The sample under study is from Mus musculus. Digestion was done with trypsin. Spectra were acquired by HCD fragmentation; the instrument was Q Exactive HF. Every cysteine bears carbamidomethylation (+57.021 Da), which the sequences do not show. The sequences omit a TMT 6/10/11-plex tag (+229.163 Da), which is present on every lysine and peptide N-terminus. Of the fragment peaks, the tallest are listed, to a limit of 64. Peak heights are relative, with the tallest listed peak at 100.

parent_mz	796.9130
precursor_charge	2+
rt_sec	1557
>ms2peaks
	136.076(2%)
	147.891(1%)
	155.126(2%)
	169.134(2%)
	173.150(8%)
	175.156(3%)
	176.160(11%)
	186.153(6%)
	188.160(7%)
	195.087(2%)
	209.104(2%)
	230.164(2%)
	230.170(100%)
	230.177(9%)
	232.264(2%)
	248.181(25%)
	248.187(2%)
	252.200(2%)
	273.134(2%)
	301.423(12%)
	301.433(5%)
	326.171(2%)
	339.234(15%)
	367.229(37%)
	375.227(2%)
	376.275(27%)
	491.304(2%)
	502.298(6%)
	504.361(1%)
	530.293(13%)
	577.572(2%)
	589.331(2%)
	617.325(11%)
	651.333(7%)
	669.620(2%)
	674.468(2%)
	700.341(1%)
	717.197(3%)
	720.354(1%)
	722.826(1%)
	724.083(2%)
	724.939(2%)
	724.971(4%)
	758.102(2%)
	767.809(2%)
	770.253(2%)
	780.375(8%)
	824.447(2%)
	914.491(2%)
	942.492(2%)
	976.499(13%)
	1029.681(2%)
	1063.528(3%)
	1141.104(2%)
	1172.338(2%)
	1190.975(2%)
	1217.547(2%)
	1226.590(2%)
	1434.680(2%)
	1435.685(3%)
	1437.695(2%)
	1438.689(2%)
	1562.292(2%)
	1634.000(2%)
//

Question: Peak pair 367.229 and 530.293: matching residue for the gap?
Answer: The spacing comes out at 163.064. That corresponds to tyrosine (Y), residue mass 163.063.

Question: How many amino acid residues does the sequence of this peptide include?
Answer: 9 residues.

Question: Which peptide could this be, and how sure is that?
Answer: HYSPVECDK (0.99)

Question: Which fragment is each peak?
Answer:
230.170	cleaved tag
367.229	b_1
376.275	y_1
339.234	a_1
976.499	y_6
530.293	b_2
617.325	b_3
780.375	y_4
651.333	y_3
502.298	a_2
1063.528	y_7
1217.547	b_8
1226.590	y_8
589.331	a_3
136.076	immonium Y
326.171	PVE internal
942.492	b_6
914.491	a_6
491.304	y_2